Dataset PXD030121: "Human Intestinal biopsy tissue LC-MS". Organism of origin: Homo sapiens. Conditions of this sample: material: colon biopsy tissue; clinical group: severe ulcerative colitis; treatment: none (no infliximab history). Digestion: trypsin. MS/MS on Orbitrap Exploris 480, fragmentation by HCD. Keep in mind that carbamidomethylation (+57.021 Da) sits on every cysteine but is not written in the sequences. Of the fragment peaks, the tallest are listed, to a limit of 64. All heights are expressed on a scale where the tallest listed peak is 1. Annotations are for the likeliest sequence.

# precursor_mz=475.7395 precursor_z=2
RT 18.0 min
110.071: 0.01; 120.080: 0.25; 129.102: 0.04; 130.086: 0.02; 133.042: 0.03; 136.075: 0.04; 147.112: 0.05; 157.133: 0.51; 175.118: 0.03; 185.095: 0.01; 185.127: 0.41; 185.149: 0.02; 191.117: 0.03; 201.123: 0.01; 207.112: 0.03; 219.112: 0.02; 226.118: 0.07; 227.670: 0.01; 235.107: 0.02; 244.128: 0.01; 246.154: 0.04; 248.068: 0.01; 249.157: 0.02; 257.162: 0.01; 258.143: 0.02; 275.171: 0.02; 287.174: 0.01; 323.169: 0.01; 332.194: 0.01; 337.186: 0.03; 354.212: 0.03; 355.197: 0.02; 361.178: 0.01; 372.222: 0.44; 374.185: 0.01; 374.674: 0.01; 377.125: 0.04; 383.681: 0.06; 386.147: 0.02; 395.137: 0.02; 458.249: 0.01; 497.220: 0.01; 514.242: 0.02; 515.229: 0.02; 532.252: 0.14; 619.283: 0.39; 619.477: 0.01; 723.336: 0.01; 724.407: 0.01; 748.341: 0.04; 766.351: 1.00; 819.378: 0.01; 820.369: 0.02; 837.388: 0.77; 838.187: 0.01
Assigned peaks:
m/z 147.112: y1+ +K
m/z 275.171: y2+ +Q
m/z 372.222: y3+ +P
m/z 532.252: y4+ +C
m/z 619.283: y5+ +S
m/z 766.351: y6+ +F
m/z 383.681: y6++
m/z 837.388: y7+ +A
m/z 185.127: b2+ +IA
m/z 332.194: b3+ +F
m/z 129.102: y1-H2O+
m/z 130.086: y1-NH3+
m/z 257.162: y2-H2O+
m/z 258.143: y2-NH3+
m/z 354.212: y3-H2O+
m/z 355.197: y3-NH3+
m/z 514.242: y4-H2O+
m/z 515.229: y4-NH3+
m/z 748.341: y6-H2O+
m/z 374.674: y6-H2O++
m/z 819.378: y7-H2O+
m/z 820.369: y7-NH3+
m/z 157.133: a2+
m/z 191.117: internal AF-CO
m/z 207.112: internal FS-CO
m/z 219.112: internal AF
m/z 226.118: internal PQ
m/z 235.107: internal FS
m/z 248.068: internal SC
m/z 377.125: internal FSC-H2O
m/z 386.147: internal CPQ
m/z 395.137: internal FSC
m/z 120.080: Imm-F
m/z 133.042: Imm-C(cam)
Possible sequences:
1) IAFSCPQK - near certain, 99%
Modifications: only the fixed ones; Molecular formula: C42H67N11O12S; Precursor mass error: -4.9 ppm; Bond coverage: 7 of 7; Source protein: Glyoxalase domain-containing protein 4 (GLOD4, Q9HC38); Observed mass: 949.464 Da; Residues whose order the peaks leave open: none